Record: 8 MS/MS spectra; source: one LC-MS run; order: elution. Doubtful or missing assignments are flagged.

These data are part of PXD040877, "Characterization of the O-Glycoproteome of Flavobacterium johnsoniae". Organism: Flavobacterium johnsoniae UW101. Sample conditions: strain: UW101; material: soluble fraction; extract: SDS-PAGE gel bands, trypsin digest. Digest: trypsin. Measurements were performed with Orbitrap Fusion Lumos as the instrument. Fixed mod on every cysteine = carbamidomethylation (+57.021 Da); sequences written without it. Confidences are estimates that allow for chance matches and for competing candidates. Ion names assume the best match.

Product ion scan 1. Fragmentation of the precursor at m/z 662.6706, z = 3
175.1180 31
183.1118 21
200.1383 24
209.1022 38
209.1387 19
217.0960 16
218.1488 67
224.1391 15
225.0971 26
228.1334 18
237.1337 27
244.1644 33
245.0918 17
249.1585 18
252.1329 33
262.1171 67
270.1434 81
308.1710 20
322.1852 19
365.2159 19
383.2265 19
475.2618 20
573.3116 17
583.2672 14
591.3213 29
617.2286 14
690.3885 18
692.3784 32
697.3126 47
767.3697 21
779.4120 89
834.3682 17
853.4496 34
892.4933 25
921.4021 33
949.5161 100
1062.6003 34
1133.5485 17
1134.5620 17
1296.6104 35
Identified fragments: 200.1383 = y2-H2O, 209.1022 = int(AH), 209.1387 = int(HV-CO), 218.1488 = y2, 225.0971 = int(SH), 228.1334 = int(NL), 237.1337 = int(HV), 252.1329 = b2-H2O, 270.1434 = b2, 308.1710 = int(AHV), 322.1852 = int(LAH), 365.2159 = b3-H2O, 383.2265 = b3, 475.2618 = b8-NH3++, 573.3116 = b5-H2O, 583.2672 = y5, 591.3213 = b5, 690.3885 = b6, 697.3126 = y6, 834.3682 = y7, 853.4496 = b7, 921.4021 = y8, 949.5161 = b8-NH3, 1133.5485 = y10, 1296.6104 = y11
Peptide call: (+42.01)-LNLAHVYLVSHNYSDAK (confidence 85%)
Mass error: -5.4 ppm | From protein: Tetratricopeptide TPR_2 repeat protein (Fjoh_2787, A5FG56) | Location: 338-354 | Species: Flavobacterium johnsoniae

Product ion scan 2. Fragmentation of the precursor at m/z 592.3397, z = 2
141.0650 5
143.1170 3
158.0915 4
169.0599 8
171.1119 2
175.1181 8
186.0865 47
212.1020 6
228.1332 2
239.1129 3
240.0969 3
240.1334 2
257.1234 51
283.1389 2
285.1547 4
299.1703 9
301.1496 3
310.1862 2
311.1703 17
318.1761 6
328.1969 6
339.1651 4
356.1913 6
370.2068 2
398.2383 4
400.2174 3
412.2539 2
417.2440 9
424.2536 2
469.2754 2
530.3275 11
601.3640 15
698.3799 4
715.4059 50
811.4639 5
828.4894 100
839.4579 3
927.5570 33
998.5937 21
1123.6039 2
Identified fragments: 143.1170 = int(AV-CO), 158.0915 = a2, 169.0599 = b2-NH3, 171.1119 = int(AV), 175.1181 = y1, 186.0865 = b2, 228.1332 = int(LN), 239.1129 = b3-H2O, 240.0969 = b3-NH3, 257.1234 = b3, 285.1547 = int(NAV), 299.1703 = int(LNA), 301.1496 = y2-NH3, 318.1761 = y2, 328.1969 = a4, 339.1651 = b4-NH3, 356.1913 = b4, 398.2383 = int(NAVL), 400.2174 = y3-NH3, 412.2539 = int(LNAL), 417.2440 = y3, 469.2754 = b5, 530.3275 = y4, 601.3640 = y5, 698.3799 = y6-NH3, 715.4059 = y6, 811.4639 = y7-NH3, 828.4894 = y7, 927.5570 = y8, 998.5937 = y9
Peptide call: ANAVLNALVE(+14.02)R (confidence 90%)
Mass error: -6.1 ppm | From protein: OmpA/MotB domain protein (Fjoh_0697, A5FM39) | Location: 431-441 | Species: Flavobacterium johnsoniae

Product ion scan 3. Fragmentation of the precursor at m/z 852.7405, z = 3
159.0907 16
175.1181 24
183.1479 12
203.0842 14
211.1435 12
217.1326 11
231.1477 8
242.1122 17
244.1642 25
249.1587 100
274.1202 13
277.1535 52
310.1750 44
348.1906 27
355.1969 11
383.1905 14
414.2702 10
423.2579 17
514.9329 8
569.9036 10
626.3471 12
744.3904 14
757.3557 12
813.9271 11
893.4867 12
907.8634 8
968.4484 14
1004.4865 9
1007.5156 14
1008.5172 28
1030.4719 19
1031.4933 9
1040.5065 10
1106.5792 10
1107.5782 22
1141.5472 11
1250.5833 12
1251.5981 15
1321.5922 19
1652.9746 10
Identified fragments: 159.0907 = imm W, 203.0842 = int(AM), 249.1587 = a2, 274.1202 = int(AMA), 277.1535 = b2, 310.1750 = y2, 348.1906 = b3, 423.2579 = y3, 744.3904 = y6, 1031.4933 = y9
Peptide call: YLAMAAWLDRNGYAN(+0.98)TASYLYK (confidence 55%); or YLAMAAWLDRN(+0.98)GYANTASYLYK (confidence 30%)
Positional isomers that this scan does not fully resolve.
From protein: Ferritin (Fjoh_0690, A5FM49) | Location: 33-54 | Species: Flavobacterium johnsoniae

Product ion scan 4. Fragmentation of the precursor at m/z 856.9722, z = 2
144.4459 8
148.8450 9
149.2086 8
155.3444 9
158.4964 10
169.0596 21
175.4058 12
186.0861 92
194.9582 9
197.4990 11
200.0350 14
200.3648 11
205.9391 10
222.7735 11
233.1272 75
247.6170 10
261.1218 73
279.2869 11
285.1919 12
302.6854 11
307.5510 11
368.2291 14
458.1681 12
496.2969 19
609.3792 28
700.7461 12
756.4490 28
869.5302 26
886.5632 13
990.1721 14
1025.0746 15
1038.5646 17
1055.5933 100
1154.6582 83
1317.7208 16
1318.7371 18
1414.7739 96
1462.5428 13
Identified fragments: 169.0596 = b2-NH3, 186.0861 = b2, 233.1272 = int(PY-CO), 261.1218 = int(PY), 285.1919 = y2-NH3, 496.2969 = y4, 609.3792 = y5, 756.4490 = y6, 869.5302 = y7, 1038.5646 = y9-NH3, 1055.5933 = y9, 1154.6582 = y10, 1317.7208 = y11, 1414.7739 = y12
Peptide call: ANIPYVGELFLGHVR(+28.03) (confidence 85%)
Mass error: -6.5 ppm | From protein: Amidophosphoribosyltransferase (Fjoh_1130, A5FKV7) | Location: 109-123 | Species: Flavobacterium johnsoniae

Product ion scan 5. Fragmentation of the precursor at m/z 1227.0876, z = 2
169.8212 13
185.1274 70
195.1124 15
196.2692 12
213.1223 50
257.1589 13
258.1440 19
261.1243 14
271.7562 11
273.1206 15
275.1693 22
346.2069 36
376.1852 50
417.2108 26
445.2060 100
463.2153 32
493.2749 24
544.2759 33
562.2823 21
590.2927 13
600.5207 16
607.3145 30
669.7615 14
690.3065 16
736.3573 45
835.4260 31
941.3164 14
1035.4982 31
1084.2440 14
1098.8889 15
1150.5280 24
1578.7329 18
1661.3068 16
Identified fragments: 185.1274 = a2, 195.1124 = b2-H2O, 213.1223 = b2, 257.1589 = y2-H2O, 258.1440 = y2-NH3, 275.1693 = y2, 346.2069 = y3, 376.1852 = b3, 445.2060 = b4-H2O, 463.2153 = b4, 493.2749 = y4, 544.2759 = b5-H2O, 562.2823 = b5, 590.2927 = y5-NH3, 607.3145 = y5, 736.3573 = y6, 835.4260 = y7, 1035.4982 = y9, 1150.5280 = y10
Peptide call: (+42.01)-GLYSVLSNAENLDAEVENFAQK (confidence 90%)
Mass error: -6.2 ppm | From protein: Enoyl-CoA hydratase/isomerase (Fjoh_0598, A5FME3) | Location: 181-202 | Species: Flavobacterium johnsoniae

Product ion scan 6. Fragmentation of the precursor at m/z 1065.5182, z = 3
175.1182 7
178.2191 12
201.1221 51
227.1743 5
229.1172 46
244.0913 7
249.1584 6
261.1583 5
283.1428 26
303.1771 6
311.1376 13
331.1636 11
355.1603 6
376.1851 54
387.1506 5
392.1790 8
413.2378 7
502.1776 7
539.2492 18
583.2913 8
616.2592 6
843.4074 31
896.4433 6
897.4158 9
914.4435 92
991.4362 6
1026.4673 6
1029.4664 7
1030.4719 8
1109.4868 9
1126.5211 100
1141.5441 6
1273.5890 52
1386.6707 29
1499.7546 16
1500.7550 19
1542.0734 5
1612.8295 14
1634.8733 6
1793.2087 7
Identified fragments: 175.1182 = y1, 201.1221 = a2, 227.1743 = int(LL), 229.1172 = b2, 244.0913 = int(DQ), 261.1583 = int(IF), 283.1428 = y4-H2O++, 303.1771 = y2, 311.1376 = int(FY), 376.1851 = b3, 387.1506 = int(QEE), 502.1776 = int(DQEE), 539.2492 = b4, 583.2913 = y4, 843.4074 = y6, 897.4158 = y7-NH3, 914.4435 = y7, 1029.4664 = y8, 1030.4719 = y8 isotope, 1109.4868 = y9-NH3, 1126.5211 = y9, 1141.5441 = y19-H2O++, 1273.5890 = y10, 1386.6707 = y11, 1499.7546 = y12, 1500.7550 = y12 isotope, 1612.8295 = y13
Peptide call: DIFYLSGVDQEESVLLLFPDAPYE(+14.02)HQR (confidence 85%)
Mass error: -8.8 ppm | From protein: Xaa-Pro aminopeptidase (Fjoh_0688, A5FM47) | Location: 51-77 | Species: Flavobacterium johnsoniae

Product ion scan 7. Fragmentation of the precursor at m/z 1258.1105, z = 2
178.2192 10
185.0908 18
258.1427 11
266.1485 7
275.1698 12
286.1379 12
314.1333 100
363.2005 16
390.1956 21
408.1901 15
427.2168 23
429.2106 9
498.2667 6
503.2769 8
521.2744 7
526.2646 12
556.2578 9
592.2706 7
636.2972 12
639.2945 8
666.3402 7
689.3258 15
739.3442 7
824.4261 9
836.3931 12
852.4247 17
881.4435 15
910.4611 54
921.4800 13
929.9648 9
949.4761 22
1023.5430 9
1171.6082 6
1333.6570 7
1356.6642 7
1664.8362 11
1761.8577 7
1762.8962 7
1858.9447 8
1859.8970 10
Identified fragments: 185.0908 = b2, 258.1427 = y2-NH3, 266.1485 = int(PPA), 275.1698 = y2, 286.1379 = a3, 314.1333 = b3, 363.2005 = int(PPPA), 390.1956 = y3, 408.1901 = int(PFY), 427.2168 = b4, 429.2106 = int(PPAY), 503.2769 = y4, 521.2744 = int(YFLP), 526.2646 = int(PPPAY), 556.2578 = b5, 592.2706 = int(PPAYY), 636.2972 = int(PFYID), 639.2945 = b6-H2O, 666.3402 = y5, 689.3258 = int(PPPAYY), 739.3442 = int(PPAYYF), 881.4435 = y14++, 910.4611 = y7, 929.9648 = y15++, 1023.5430 = y8, 1664.8362 = y13, 1761.8577 = y14, 1858.9447 = y15
Peptide call: (+26.02)-TGELETPPPAYYFLPFYIDQK (confidence 85%)
Mass error: -11.7 ppm | From protein: Uncharacterized protein (Fjoh_1153, A5FKT6) | Location: 124-144 | Species: Flavobacterium johnsoniae

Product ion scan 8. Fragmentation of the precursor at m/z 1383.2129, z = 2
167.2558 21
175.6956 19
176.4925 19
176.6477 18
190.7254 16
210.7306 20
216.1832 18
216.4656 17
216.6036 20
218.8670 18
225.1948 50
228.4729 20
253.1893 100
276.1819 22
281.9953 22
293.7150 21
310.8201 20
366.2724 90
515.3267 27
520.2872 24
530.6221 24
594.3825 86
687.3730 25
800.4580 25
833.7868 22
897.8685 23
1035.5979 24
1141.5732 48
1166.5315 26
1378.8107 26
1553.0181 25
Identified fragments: 225.1948 = a2, 253.1893 = b2, 366.2724 = b3, 515.3267 = y4, 594.3825 = b5, 687.3730 = y6, 800.4580 = y7, 1035.5979 = b9, 1141.5732 = y10
Peptide call: (+26.02)-LLIIDVDNINFVDNPEDLGDIINR (confidence 40%)